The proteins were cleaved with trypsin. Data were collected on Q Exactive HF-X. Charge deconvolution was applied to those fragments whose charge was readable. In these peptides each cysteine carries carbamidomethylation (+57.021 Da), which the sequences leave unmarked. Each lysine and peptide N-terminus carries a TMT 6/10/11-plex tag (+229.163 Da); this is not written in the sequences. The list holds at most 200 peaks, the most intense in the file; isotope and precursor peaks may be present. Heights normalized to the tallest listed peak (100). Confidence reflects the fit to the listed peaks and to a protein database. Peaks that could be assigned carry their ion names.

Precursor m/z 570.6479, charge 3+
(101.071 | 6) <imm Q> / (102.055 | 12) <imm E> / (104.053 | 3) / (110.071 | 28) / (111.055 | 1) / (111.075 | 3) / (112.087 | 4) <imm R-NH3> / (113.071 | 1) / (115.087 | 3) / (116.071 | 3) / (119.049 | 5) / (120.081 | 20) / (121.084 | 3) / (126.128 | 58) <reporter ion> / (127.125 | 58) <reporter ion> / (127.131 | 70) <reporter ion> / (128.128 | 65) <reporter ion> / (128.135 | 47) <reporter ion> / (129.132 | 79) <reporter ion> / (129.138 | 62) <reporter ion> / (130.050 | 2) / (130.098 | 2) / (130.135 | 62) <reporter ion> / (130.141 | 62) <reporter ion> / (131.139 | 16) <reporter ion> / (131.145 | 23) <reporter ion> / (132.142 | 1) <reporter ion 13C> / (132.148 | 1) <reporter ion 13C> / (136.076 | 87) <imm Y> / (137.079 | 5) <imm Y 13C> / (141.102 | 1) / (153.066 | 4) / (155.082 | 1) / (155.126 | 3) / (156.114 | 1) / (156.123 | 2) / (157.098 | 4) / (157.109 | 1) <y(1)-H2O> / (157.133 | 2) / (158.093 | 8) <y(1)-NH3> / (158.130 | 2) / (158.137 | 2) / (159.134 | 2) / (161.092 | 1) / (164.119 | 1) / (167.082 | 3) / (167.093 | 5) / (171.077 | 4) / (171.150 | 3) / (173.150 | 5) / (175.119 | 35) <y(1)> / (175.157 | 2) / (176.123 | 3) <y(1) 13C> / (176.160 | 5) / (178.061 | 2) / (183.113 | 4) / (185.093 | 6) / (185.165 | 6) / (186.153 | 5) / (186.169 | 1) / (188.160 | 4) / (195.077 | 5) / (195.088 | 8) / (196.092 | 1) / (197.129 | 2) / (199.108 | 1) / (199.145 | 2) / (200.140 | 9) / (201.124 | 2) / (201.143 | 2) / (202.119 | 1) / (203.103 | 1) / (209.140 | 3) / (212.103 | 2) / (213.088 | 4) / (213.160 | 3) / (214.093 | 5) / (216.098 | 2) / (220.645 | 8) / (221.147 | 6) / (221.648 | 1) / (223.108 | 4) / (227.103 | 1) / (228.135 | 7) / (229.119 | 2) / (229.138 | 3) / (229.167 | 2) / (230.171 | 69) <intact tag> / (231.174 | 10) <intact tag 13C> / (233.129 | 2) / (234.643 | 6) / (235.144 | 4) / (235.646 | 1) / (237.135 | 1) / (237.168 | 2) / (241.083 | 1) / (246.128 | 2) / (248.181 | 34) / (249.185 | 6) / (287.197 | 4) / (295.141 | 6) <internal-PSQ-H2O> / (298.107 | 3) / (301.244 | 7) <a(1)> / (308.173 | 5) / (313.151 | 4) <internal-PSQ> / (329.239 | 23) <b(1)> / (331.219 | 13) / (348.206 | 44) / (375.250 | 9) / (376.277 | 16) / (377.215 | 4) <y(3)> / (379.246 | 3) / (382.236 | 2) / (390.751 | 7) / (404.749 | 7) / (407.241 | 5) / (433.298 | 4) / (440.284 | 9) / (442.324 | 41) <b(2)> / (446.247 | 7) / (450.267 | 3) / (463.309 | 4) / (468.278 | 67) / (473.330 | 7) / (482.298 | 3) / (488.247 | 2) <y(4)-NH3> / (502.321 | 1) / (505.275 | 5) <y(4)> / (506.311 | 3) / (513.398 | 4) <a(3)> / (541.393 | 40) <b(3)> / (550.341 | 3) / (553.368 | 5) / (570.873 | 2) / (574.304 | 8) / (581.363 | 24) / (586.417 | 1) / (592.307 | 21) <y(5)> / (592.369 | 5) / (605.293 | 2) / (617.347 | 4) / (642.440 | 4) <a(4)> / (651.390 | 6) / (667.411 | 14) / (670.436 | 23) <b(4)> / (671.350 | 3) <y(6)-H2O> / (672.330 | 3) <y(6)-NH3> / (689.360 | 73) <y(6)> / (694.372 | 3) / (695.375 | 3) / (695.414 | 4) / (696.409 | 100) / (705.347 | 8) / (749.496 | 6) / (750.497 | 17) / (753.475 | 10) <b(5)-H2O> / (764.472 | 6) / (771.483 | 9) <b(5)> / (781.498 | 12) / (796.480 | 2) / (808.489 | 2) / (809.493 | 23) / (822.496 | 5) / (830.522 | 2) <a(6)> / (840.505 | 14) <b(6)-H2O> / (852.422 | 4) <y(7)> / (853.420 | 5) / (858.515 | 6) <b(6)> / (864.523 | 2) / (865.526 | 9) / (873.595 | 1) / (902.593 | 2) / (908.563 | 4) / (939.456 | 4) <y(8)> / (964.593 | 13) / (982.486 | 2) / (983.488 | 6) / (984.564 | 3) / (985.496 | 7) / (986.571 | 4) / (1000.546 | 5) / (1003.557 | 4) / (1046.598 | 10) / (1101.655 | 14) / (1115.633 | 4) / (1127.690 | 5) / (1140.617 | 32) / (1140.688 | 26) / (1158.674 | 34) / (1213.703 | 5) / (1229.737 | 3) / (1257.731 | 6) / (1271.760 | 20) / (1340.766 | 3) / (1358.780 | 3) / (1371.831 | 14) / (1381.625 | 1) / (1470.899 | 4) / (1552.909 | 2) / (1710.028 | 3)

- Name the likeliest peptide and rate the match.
  VLVETSYPSQTTR [almost certain, 99%]